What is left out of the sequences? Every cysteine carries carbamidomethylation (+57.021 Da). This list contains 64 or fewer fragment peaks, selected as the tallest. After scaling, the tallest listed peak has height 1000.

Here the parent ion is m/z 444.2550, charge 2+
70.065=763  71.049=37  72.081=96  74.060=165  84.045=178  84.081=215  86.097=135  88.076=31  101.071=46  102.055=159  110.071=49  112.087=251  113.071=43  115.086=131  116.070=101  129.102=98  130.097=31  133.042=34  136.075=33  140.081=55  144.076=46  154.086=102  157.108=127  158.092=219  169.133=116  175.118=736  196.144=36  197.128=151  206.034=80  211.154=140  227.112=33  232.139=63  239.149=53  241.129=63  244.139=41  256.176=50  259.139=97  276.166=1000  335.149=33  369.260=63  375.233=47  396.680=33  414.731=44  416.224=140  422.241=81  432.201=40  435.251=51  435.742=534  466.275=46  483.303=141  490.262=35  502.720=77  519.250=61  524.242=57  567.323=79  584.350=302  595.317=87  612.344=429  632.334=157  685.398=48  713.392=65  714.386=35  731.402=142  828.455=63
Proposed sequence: RVLNETR
Posterior probability: 0.99
PTMs: none
Monoisotopic mass: 886.4985 Da
Explained intensity: 62%
Cleavages seen: 6 of 6
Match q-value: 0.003
Cleavage: one end was not made by the enzyme
Residues whose order the peaks leave open: none
Fragment assignments:
imm. V 72.081
imm. T 74.060
imm. E-H2O 84.045
imm. L/I 86.097
imm. E 102.055
imm. R-NH3 112.087
y1-H2O 157.108
y1-NH3 158.092
y1 175.118
b2-NH3 239.149
b2 256.176
y2-NH3 259.139
y2 276.166
b3 369.260
precursor-H2O++ 435.251
precursor-NH3++ 435.742
b4-NH3 466.275
b4 483.303
y4 519.250
a5 584.350
b5-NH3 595.317
b5 612.344
y5 632.334
a6 685.398
b6 713.392
y6 731.402

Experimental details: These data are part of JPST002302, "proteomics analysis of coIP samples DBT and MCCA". organism=Mus musculus. Conditions of this sample: genotype: wild type; treatment: anti-MCCA antibody pull-down. Digestion: trypsin. MS/MS on Q Exactive, fragmentation by HCD.